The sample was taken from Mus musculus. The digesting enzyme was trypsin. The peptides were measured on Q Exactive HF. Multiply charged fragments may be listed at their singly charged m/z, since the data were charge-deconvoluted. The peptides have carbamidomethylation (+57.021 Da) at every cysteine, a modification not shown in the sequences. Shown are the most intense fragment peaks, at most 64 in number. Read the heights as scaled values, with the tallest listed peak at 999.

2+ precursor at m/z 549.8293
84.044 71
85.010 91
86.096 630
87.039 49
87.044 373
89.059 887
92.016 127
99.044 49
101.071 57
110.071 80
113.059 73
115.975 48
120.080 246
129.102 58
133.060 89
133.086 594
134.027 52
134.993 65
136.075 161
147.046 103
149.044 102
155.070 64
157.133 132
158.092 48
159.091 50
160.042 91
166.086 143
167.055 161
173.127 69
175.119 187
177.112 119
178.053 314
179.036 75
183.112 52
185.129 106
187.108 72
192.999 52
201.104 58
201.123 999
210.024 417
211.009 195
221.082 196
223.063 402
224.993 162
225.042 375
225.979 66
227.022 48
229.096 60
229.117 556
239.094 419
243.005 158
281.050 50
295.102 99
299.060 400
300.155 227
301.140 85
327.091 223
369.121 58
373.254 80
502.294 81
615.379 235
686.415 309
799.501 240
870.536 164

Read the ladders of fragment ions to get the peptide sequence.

The neutral mass of the precursor (m/z 549.8293, 2+) is 1097.644 Da.

y series, C-terminal end first, starting from the mass of water plus a proton (19.018):
y1 175.119: +156.101 = R
y3 373.254: +198.135 = perhaps V + V
y4 502.294: +129.040 = E
y5 615.379: +113.085 = L/I
y6 686.415: +71.036 = A
y7 799.501: +113.086 = L/I
y8 870.536: +71.035 = A
MH+ exceeds the last y ion by 228.12, corresponding to a gap (could be D + L/I, or E + V, in either order)

The b series goes from the N-terminus, and its starting value is a proton (1.007):
b2 229.117: +228.110 = a gap (could be D + L/I, or E + V, or M + P, in either order)
b3 300.155: +71.038 = A

Together the steps give [gap 228.110]ALALE[gap 198.135]R, with each open stretch written as its mass. L is written for L/I.

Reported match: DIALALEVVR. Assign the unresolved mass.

228.110 Da is DI, whose residues add up to 228.111.
198.135 Da is VV, whose residues add up to 198.137.
Total: 1097.644 Da calculated, 1097.644 Da from the precursor.

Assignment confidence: 99%
Interpreted peaks: 175.119 (y_1), 373.254 (y_3), 502.294 (y_4), 615.379 (y_5), 686.415 (y_6), 799.501 (y_7), 870.536 (y_8), 229.117 (b_2), 300.155 (b_3), 158.092 (y_1-NH3), 201.123 (a_2), 84.044 (imm E-H2O), 86.096 (imm L/I)